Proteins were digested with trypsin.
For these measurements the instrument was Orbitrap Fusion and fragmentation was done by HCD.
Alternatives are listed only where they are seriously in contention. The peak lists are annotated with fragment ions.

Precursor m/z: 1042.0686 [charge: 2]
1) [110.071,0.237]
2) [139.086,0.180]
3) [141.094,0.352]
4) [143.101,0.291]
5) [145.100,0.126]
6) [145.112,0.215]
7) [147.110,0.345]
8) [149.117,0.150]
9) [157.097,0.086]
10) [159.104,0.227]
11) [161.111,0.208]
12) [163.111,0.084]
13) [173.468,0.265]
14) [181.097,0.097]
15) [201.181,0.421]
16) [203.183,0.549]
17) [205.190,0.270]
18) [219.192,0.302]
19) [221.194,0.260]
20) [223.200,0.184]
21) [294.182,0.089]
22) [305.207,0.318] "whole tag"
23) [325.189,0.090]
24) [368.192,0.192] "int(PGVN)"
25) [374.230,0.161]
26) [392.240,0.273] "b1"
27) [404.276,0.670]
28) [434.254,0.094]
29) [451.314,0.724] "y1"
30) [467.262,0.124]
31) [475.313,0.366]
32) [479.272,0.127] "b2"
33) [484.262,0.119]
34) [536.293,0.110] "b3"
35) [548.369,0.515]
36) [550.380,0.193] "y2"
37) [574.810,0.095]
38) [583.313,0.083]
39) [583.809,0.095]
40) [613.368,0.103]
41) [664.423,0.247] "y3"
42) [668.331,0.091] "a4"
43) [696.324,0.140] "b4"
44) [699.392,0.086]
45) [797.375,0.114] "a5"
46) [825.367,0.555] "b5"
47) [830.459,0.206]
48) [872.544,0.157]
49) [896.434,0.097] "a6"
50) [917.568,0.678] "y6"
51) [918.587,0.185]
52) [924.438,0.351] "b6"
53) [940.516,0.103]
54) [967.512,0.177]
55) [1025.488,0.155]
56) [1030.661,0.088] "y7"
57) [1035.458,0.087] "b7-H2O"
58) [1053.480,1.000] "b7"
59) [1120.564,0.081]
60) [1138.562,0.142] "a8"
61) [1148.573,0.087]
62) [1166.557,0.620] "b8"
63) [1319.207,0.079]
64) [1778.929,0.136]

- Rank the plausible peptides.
  [+304.2054]-SSGC[+57.0215]EVELPGVNVK[+304.2054]
Confidence in the match: confident, 99%

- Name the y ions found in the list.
  y1, y2, y3, y6 and y7.